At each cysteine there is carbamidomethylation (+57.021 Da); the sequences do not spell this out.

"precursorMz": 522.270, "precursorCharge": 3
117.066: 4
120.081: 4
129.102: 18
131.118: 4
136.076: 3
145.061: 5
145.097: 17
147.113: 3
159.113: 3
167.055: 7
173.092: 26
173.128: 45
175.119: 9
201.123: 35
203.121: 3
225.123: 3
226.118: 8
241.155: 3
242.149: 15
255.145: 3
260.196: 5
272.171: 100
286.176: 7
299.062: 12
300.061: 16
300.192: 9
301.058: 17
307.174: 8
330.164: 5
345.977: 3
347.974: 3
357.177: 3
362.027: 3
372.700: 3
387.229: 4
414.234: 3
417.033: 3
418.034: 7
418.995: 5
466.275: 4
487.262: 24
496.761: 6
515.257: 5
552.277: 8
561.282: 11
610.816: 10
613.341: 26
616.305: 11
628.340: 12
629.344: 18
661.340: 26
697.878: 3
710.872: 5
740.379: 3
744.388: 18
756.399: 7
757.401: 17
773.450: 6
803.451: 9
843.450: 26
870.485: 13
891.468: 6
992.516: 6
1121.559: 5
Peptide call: GSVTVETFKEPSQR
Conf.: very strong
Modifications: none
Monoisotopic mass: 1563.7893 Da
Matched intensity: 23%
Precursor neutral mass: 1563.788 Da
Order taken from the database: G1-S2, P11-Q13
Assignments: [(661.340, "y11++"), (487.262, "y4"), (561.282, "y9++"), (616.305, "y5"), (610.816, "y10++"), (175.119, "y1"), (300.192, "internal VTV"), (226.118, "b3-H2O"), (552.277, "y9-H2O++"), (891.468, "y7"), (496.761, "y8++"), (992.516, "y8"), (710.872, "y12++"), (1121.559, "y9"), (330.164, "internal TVE"), (145.061, "b2"), (120.081, "imm. F"), (117.066, "a2"), (372.700, "y6++")]
Likely interfering peptide: TALQLQDPR [z=2] - b2 173.092, y2 272.171, b3 286.176, b4 414.234, y4 515.257, y5 628.340, y6 756.399

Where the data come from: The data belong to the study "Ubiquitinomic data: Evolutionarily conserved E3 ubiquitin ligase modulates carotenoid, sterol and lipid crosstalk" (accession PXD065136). The sample originates from Phaffia rhodozyma. Digestion enzyme: trypsin. The peptide ions were fragmented by HCD; the mass spectrometer was Q Exactive HF-X.